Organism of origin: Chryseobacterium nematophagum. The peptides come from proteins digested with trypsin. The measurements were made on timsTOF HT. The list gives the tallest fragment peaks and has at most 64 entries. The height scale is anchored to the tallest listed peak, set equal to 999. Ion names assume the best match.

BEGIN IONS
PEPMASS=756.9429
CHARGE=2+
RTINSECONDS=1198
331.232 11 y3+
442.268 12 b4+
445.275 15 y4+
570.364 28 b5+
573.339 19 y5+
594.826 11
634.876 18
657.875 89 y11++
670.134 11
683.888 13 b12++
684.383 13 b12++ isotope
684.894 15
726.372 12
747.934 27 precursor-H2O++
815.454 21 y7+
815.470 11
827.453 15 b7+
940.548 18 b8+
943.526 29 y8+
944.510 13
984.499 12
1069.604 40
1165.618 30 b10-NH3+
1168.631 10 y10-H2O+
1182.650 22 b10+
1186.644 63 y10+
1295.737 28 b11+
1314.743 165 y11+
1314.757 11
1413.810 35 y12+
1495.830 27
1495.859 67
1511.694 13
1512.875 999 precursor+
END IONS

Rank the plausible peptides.
VVKDKQELQNIAK (0.99)

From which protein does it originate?
Protease complex subunit PrcB family protein (D1632_14570, A0A3M7L7Q8), residues 48 to 60 (not unique: other genes encoding it, 1).

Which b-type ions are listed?
b4, b5, b7, b8, b10, b11 and b12.